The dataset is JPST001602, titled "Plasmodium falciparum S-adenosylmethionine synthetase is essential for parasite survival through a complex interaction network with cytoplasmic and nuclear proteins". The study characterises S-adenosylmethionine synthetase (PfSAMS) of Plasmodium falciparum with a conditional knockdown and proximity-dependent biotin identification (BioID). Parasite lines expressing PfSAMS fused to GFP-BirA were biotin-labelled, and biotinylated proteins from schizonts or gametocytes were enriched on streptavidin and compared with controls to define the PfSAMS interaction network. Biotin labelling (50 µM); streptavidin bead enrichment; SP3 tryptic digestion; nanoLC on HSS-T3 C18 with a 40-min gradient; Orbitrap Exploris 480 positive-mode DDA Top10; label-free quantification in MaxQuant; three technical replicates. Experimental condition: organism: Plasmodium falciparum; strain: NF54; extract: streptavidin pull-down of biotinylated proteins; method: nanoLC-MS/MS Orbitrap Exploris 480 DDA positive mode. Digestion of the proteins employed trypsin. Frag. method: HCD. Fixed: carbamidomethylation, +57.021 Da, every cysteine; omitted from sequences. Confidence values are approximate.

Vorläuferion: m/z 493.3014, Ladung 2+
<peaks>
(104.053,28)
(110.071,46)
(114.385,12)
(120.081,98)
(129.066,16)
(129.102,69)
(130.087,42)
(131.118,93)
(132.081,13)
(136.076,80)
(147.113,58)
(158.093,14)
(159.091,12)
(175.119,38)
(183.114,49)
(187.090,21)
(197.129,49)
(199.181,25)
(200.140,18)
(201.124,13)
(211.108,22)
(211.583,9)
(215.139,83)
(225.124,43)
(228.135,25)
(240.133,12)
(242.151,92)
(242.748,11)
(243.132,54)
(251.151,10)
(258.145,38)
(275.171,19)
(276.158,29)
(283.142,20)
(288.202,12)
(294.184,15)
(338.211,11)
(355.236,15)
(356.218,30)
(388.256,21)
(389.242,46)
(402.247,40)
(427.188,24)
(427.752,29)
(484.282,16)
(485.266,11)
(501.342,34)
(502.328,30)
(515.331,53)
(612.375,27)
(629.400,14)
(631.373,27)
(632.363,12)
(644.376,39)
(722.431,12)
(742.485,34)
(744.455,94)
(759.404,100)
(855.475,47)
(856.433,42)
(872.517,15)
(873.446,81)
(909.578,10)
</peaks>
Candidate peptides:
1) LQLEILEK (confidence 99%)
Mods: none; Theoretical neutral mass: 984.5855 Da; Intensity explained: 32%; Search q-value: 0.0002
Ions assigned:
y6+	744.455
b2+	242.151
y1-H2O+	129.102
y1+	147.113
y3+	389.242
b2-NH3+	225.124
y1-NH3+	130.087
y2-H2O+	258.145
internal-LEI	356.218
y4+	502.328
y2+	276.158
y7-H2O++	427.752
y5+	631.373
b4+	484.282
y7+	872.517
b3+	355.236
internal-EILE	485.266
b3-NH3+	338.211